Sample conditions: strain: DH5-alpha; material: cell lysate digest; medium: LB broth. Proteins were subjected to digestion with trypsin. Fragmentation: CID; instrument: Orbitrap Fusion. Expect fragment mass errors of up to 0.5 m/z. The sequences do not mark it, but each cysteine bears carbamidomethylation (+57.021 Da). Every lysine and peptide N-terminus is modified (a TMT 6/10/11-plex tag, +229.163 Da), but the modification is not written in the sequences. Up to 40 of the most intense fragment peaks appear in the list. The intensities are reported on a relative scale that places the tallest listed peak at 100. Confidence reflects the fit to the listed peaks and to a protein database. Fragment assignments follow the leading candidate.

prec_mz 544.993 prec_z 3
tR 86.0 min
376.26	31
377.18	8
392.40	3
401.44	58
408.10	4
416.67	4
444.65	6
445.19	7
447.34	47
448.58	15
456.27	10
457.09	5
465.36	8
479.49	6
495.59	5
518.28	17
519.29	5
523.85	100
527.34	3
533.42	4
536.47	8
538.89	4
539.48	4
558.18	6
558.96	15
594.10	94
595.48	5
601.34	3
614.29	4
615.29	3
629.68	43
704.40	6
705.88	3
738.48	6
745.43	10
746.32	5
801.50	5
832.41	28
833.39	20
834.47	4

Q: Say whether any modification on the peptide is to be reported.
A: No modifications to list.

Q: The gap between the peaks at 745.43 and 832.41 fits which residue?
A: The residue matching the gap of 86.98 is serine (S), residue mass 87.03.

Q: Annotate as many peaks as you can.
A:
376.26: y1
447.34: y2
518.28: y3
704.40: y4
801.50: y5
401.44: y5++
614.29: b4
745.43: b5
832.41: b6
594.10: b9++
629.68: b10++
456.27: b7-H2O++
377.18: y1 M+1
519.29: y3 M+1
746.32: b5 M+1

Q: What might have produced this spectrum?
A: LGTIMSPWAAK, firm

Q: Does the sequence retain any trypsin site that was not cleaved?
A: No, none.

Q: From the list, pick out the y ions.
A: y1, y2, y3, y4 and y5.

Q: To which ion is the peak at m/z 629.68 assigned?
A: m/z 629.68, ion b10++, the first 10 residues (LGTIMSPWAA), charge 2+.